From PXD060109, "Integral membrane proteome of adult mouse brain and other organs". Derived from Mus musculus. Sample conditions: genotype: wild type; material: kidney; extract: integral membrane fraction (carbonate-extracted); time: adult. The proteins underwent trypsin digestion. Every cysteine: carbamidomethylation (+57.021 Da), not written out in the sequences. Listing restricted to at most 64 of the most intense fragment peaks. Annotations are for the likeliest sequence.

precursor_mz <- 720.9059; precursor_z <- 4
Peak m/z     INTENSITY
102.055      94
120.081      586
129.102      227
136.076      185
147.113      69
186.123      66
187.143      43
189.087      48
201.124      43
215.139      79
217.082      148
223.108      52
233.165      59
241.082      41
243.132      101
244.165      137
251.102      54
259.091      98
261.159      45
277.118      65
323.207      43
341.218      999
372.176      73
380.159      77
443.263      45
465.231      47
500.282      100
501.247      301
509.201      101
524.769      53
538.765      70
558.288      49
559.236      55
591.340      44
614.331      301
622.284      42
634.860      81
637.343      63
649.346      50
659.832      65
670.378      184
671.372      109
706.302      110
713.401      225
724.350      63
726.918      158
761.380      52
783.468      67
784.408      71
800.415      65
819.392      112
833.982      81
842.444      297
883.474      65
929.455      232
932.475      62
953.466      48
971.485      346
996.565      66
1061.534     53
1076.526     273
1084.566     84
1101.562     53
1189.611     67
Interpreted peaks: 147.11 is y1 +K, 443.26 is y4 +PAQ, 500.28 is y5 +G, 637.34 is y6 +H, 784.41 is y7 +F, 883.47 is y8 +V, 996.57 is y9 +L, 591.34 is y11²⁺ +GK, 634.86 is y12²⁺ +S, 670.38 is y13²⁺ +A, 726.92 is y14²⁺ +L, 783.47 is y15²⁺ +L, 833.98 is y16²⁺ +T, 251.10 is b2 +YS, 1101.56 is b9, 129.10 is y1-H2O, 649.35 is b11-H2O²⁺, 223.11 is a2, 120.08 is F immonium, 136.08 is Y immonium
What it could be:
#1 YSIFKLFDSLTLLASGKLVFHGPAQK (secure, 99%)
Mods: none | Intensity explained: 29% | Bond coverage: 15 of 25 | Protein's organism: Mus musculus | Measured neutral mass: 2879.594 Da
Further peaks fit a co-eluting peptide: TDVNKIEEFLEEVLCPPK [z=3] - 217.08 is b2, 244.17 is y2, 341.22 is y3, 501.25 is y4, 558.29 is b5, 614.33 is y5, 671.37 is b6, 713.40 is y6, 800.42 is b7, 842.44 is y7, 929.46 is b8, 971.49 is y8, 1076.53 is b9, 1084.57 is y9, 1189.61 is b10